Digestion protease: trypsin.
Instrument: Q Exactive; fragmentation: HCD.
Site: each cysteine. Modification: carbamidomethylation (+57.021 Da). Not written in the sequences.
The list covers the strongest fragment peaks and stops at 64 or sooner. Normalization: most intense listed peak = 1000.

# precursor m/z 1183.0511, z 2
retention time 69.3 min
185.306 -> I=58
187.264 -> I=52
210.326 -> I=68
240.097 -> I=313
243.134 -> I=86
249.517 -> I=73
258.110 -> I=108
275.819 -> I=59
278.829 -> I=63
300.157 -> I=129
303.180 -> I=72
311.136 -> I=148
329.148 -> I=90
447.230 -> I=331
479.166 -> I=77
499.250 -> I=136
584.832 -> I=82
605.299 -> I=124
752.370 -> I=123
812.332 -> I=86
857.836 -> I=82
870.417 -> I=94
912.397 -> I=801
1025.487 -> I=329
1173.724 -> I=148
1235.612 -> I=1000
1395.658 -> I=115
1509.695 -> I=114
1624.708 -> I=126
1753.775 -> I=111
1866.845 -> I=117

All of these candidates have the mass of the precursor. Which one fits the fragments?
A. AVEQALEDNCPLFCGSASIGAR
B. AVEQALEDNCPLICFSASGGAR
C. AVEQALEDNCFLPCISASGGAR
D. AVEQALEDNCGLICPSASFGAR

B - AVEQALEDNCPLICFSASGGAR.

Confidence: almost certain
What each peak is:
* 240.097 = internal-EQ-18
* 243.134 = internal-LE
* 258.110 = internal-EQ
* 300.157 = b3
* 303.180 = y3
* 311.136 = internal-EQA-18
* 329.148 = internal-EQA
* 447.230 = y5
* 499.250 = b5
* 605.299 = y7
* 752.370 = y8
* 912.397 = y9
* 1025.487 = y10
* 1235.612 = y12
* 1395.658 = y13
* 1509.695 = y14
* 1624.708 = y15
* 1753.775 = y16
* 1866.845 = y17